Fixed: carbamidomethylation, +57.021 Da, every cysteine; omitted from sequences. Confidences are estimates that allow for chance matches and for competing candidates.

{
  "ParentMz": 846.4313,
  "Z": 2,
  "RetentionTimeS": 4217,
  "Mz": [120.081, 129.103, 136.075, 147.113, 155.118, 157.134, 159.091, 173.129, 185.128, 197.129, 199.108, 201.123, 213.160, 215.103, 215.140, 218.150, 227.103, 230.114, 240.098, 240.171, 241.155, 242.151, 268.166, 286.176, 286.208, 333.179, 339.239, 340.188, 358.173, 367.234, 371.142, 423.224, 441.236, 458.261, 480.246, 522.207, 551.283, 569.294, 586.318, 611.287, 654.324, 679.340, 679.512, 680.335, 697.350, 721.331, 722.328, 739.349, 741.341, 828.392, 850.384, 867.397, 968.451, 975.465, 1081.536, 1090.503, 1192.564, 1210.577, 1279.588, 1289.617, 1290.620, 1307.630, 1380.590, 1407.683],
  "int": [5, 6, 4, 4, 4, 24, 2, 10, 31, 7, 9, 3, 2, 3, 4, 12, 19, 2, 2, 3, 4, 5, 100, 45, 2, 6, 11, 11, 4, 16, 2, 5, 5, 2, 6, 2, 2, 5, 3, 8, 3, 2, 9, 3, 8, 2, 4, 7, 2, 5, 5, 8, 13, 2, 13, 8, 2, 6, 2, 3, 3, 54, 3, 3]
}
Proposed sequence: ALTVPELTQQMFDAK
Confidence in the match: tentative, 55%
Competing matches: AITVPELTQQMFDAK (speculative, 30%)
Peak annotations (best match): imm F 120.08 | y1-H2O 129.10 | y1 147.11 | a2 157.13 | b2 185.13 | VP internal 197.13 | PE-CO internal 199.11 | y2-NH3 201.12 | LT internal 215.14 | y2 218.15 | PE internal 227.10 | TQ internal 230.11 | b3-H2O 268.17 | b3 286.18 | y3 333.18 | PEL internal 340.19 | TQQ internal 358.17 | b4-H2O 367.23 | PELT internal 441.24 | y4 480.25 | PELTQ internal 569.29 | y5 611.29 | y11²⁺ 654.32 | PELTQQ internal 697.35 | y6-H2O 721.33 | y6 739.35 | y7-NH3 850.38 | y7 867.40 | y8 968.45 | y9 1081.54 | y10-H2O 1192.56 | y10 1210.58 | y11-H2O 1289.62 | y11-H2O 13C 1290.62 | y11 1307.63

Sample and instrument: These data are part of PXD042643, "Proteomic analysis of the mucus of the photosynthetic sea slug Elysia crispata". The sample was taken from Elysia crispata. The sample was digested using trypsin. Mass spectrometer: Q Exactive. Fragmentation method: HCD.